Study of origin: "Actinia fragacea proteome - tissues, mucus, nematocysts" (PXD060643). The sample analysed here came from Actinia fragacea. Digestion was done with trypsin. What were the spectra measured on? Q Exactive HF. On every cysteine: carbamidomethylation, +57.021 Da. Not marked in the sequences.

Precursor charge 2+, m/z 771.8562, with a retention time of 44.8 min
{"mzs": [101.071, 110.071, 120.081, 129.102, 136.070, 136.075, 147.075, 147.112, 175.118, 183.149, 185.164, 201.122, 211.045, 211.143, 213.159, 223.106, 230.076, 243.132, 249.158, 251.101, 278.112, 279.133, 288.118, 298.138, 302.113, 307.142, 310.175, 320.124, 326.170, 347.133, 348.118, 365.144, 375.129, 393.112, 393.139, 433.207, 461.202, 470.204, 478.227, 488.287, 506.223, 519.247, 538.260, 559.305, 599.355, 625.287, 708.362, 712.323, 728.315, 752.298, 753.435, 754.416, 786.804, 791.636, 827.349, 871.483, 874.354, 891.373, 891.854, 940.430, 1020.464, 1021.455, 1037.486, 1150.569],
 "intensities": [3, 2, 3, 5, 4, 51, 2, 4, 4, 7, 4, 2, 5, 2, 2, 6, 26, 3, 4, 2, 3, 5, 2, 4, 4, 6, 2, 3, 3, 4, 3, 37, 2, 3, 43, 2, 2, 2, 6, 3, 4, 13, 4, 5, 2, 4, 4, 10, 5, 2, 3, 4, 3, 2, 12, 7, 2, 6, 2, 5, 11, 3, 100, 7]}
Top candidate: DGGYIPIDSSNNYK, probability 0.99
Chemical formula: C67H99N17O25; Calculated monoisotopic mass: 1541.6998 Da; Precursor mass error: -1.3 ppm; Matched intensity: 72%; Bonds covered: 10 of 13; Protein: Fimbrin (LOC116306387, A0A6P8J2J9); Neutral mass: 1541.698 Da; Stretches of unproven order: D1-G3
Fragment matches:
129.10: y1-H2O+
136.08: imm Y
147.11: y1+
183.15: int(IP-CO)
211.14: int(IP)
230.08: b3+
278.11: int(NY)
310.18: y2+
326.17: int(PID)
365.14: a4+
375.13: b4-H2O+
393.14: b4+
478.23: a5+
506.22: b5+
519.25: y9++
538.26: y4+
625.29: y5+
712.32: y6+
827.35: y7+
940.43: y8+
1020.46: y9-NH3+
1037.49: y9+
1150.57: y10+